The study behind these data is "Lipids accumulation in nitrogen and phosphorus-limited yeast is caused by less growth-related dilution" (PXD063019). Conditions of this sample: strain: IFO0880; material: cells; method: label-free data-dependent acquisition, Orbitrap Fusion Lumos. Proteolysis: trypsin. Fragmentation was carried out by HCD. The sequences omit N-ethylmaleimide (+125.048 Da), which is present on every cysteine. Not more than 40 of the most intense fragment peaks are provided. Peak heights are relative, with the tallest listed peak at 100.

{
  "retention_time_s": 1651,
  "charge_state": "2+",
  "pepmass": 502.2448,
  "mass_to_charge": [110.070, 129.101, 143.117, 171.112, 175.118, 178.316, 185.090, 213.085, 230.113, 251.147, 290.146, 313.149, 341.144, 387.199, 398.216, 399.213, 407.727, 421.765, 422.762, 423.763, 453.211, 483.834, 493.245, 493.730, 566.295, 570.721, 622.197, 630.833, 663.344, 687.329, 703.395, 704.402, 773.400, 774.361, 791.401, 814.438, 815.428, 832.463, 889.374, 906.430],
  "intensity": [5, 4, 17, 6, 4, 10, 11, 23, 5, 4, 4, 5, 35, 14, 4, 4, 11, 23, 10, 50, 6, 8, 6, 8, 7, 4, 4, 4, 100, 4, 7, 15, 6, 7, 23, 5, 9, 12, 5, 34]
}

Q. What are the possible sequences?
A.
  PDQPLYRD (99%)

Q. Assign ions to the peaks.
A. 663.344 y5, 341.144 b3, 906.430 y7, 213.085 b2, 791.401 y6, 387.199 y6-H2O++, 185.090 a2, 493.730 prec-NH3++, 566.295 y4, 453.211 y3, 493.245 prec-H2O++, 773.400 y6-H2O, 313.149 a3, 290.146 y2